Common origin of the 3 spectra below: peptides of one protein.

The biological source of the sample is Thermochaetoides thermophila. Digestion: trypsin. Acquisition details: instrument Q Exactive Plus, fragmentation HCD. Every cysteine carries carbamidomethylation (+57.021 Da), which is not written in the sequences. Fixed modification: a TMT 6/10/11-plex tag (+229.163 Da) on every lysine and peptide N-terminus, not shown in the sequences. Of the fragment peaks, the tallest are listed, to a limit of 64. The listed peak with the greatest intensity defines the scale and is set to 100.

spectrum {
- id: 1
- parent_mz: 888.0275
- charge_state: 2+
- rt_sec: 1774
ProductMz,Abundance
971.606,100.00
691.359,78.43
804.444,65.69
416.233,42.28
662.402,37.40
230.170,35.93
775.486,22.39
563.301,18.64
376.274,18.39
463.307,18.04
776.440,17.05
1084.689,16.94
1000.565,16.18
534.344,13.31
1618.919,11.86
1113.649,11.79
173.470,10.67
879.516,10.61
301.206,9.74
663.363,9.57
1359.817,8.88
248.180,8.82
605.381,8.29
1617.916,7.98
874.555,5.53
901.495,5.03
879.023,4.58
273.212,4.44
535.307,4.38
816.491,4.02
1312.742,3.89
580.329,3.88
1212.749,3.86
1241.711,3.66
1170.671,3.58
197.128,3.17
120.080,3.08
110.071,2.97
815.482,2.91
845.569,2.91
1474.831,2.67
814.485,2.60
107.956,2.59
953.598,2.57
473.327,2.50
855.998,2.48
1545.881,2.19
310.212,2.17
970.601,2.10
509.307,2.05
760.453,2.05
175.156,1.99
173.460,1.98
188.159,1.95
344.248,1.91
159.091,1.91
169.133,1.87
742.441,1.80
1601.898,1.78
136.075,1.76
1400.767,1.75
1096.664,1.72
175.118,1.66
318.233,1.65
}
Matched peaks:
- 376.274: y1
- 463.307: y2
- 534.344: y3
- 605.381: y4
- 662.402: y5
- 775.486: y6
- 874.555: y7
- 971.606: y8
- 1084.689: y9
- 1212.749: y10
- 1359.817: y11
- 1474.831: y12
- 301.206: b1
- 416.233: b2
- 563.301: b3
- 691.359: b4
- 804.444: b5
- 901.495: b6
- 1000.565: b7
- 1113.649: b8
- 1170.671: b9
- 1241.711: b10
- 1312.742: b11
- 953.598: y8-H2O
- 273.212: a1
- 535.307: a3
- 663.363: a4
- 879.023: prec-H2O 2+
- 879.516: prec-NH3 2+
- 169.133: int(PV-CO)
- 197.128: int(PV)
- 310.212: int(LPV)
- 509.307: int(PVIGAA)
- 120.080: Imm-F
- 230.170: intact tag
Putative peptide: ADFQLPVIGAASK
Match probability: 0.99

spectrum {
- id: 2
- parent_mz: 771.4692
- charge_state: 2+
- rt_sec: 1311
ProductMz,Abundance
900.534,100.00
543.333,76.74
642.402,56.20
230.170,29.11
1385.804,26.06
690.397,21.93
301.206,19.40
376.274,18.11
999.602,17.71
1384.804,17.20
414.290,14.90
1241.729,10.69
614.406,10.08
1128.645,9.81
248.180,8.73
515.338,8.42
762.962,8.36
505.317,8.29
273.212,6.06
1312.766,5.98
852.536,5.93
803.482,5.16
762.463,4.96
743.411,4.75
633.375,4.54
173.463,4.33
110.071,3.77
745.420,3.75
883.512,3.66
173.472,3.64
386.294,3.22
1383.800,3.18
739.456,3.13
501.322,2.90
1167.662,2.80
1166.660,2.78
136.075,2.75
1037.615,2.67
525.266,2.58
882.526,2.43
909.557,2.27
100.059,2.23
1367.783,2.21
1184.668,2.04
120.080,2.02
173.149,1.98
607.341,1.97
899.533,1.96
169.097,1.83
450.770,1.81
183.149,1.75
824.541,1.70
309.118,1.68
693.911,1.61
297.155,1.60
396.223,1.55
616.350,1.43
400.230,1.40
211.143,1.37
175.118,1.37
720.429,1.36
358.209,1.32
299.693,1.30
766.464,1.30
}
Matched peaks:
- 376.274: y1
- 505.317: y2
- 633.375: y3
- 690.397: y4
- 803.482: y5
- 900.534: y6
- 450.770: y6 2+
- 999.602: y7
- 1128.645: y8
- 1241.729: y9
- 301.206: b1
- 414.290: b2
- 543.333: b3
- 642.402: b4
- 739.456: b5
- 852.536: b6
- 909.557: b7
- 1037.615: b8
- 1166.660: b9
- 616.350: y3-NH3
- 882.526: y6-H2O
- 883.512: y6-NH3
- 273.212: a1
- 386.294: a2
- 515.338: a3
- 614.406: a4
- 824.541: a6
- 762.463: prec-H2O 2+
- 183.149: int(PI-CO)
- 211.143: int(PI)
- 396.223: int(PIGQ)
- 525.266: int(PIGQE)
- 230.170: intact tag
- 762.962: prec-H2O 2+ M+1
- 1167.662: b9 M+1
Putative peptide: ALEVPIGQEK
Match probability: 0.99

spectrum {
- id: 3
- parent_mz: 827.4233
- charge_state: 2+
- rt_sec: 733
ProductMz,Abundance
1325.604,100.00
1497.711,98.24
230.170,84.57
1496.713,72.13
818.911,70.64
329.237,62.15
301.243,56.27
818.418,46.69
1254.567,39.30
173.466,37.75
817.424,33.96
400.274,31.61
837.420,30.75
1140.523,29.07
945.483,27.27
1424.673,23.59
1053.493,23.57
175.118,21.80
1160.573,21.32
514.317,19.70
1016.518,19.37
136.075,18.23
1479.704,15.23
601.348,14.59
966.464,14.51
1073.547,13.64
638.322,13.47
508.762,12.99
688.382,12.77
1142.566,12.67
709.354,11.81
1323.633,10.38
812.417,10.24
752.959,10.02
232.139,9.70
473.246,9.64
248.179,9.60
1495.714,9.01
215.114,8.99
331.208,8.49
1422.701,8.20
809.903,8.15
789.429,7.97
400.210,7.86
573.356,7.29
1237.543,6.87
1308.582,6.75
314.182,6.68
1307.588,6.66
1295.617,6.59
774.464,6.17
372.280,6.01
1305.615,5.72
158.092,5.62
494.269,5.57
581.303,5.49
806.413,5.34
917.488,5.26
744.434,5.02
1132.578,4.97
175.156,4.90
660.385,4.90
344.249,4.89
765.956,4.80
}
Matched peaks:
- 175.118: y1
- 232.139: y2
- 331.208: y3
- 494.269: y4
- 581.303: y5
- 638.322: y6
- 709.354: y7
- 837.420: y8
- 966.464: y9
- 1053.493: y10
- 1140.523: y11
- 1254.567: y12
- 1325.604: y13
- 329.237: b1
- 400.274: b2
- 514.317: b3
- 601.348: b4
- 688.382: b5
- 817.424: b6
- 945.483: b7
- 1016.518: b8
- 1073.547: b9
- 1160.573: b10
- 1323.633: b11
- 1422.701: b12
- 158.092: y1-NH3
- 215.114: y2-NH3
- 314.182: y3-NH3
- 1237.543: y12-NH3
- 1307.588: y13-H2O
- 1308.582: y13-NH3
- 1142.566: b10-H2O
- 1305.615: b11-H2O
- 301.243: a1
- 372.280: a2
- 573.356: a4
- 660.385: a5
- 789.429: a6
- 917.488: a7
- 1132.578: a10
- 818.418: prec-H2O 2+
- 818.911: prec-NH3 2+
- 136.075: Imm-Y
- 230.170: intact tag
Putative peptide: VANSSEQAGSYVGR
Match probability: 0.99

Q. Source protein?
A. Hydrolase-like protein (CTHT_0049390, G0SB94, Chaetomium thermophilum).

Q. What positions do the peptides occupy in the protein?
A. VANSSEQAGSYVGR (141-154), ADFQLPVIGAASK (482-494), ALEVPIGQEK (696-705).

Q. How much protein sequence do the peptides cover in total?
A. 4% (37 of 897 residues).